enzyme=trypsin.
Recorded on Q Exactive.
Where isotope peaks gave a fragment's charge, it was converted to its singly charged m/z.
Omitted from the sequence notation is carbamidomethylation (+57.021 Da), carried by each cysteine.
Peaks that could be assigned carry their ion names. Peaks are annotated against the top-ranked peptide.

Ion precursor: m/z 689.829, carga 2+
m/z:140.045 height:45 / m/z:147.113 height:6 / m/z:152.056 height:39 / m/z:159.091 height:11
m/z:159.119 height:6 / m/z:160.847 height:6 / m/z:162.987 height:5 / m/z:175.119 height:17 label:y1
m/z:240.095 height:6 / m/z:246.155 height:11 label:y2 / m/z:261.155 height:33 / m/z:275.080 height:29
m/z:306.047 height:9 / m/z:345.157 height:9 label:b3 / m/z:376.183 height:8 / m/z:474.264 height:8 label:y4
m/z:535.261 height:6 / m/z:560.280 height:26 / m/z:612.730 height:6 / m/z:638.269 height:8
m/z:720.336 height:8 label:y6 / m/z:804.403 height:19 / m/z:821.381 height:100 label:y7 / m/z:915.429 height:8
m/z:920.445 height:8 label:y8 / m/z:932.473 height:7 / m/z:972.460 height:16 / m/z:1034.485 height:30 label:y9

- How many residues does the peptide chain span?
  It contains 12 residues.

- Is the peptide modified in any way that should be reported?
  No modifications to list.

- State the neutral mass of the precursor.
  Computed: 1377.643 Da. Method: (m/z − 1.00728) × 2.

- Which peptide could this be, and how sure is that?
  LACNVTMDEVAR
How sure: 99%

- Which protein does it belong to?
  Translation initiation factor eIF2B subunit epsilon (eif-2bepsilon, Q18994), residues 520 to 531.

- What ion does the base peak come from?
  That peak, m/z 821.381, is y7: the last 7 residues (TMDEVAR), charge 1+.

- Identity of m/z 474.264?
  That peak, m/z 474.264, is y4: the last 4 residues (EVAR), charge 1+.